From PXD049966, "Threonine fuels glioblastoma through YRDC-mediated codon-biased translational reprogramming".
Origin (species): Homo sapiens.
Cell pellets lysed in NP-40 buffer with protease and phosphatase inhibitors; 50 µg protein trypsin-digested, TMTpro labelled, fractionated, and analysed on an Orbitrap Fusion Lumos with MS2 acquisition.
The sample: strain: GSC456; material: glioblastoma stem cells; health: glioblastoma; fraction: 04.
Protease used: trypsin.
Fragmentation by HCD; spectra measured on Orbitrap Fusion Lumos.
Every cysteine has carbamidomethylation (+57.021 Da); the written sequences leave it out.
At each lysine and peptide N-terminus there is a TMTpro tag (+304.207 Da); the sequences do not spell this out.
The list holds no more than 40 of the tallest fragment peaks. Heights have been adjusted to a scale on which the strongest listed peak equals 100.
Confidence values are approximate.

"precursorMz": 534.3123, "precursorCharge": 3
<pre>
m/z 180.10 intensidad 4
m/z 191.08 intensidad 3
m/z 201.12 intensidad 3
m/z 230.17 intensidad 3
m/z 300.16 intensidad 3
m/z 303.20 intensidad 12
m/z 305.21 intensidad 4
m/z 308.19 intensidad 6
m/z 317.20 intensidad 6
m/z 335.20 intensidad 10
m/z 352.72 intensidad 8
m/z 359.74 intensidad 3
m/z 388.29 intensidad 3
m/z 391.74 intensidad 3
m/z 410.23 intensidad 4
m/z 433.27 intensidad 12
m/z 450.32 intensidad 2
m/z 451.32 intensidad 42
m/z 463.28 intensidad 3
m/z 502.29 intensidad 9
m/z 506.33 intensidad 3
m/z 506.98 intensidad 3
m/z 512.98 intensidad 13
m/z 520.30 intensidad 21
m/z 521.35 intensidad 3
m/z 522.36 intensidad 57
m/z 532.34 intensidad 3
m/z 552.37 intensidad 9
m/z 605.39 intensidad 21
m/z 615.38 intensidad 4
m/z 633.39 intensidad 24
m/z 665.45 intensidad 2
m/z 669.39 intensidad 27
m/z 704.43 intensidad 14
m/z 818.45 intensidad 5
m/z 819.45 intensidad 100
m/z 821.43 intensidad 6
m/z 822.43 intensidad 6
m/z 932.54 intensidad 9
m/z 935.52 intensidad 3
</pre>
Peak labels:
ion	m/z
internal SL	201.12
internal LAD	300.16
y_3-CH4SO++	303.20
whole tag	305.21
y_3++	335.20
y_4-CH4SO++	359.74
y_4++	391.74
b_2	433.27
y_1	451.32
b_3-H2O	502.29
precursor-CH4SO+++	512.98
b_3	520.30
y_2	522.36
a_4	605.39
b_4-H2O	615.38
b_4	633.39
y_3	669.39
b_5	704.43
b_6	819.45
b_7	932.54
Potential peptides:
1. GASLADIM[Oxidation]AK, 0.99
Calculated mass: 1599.9151 Da; Share of listed intensity explained: 82%; Bond coverage: 8 of 9; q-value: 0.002; Source protein: Large ribosomal subunit protein eL24 (RPL24, P83731); Protein positions: 84-93; Protein's organism: Homo sapiens; Residues whose order the peaks leave open: G1-A2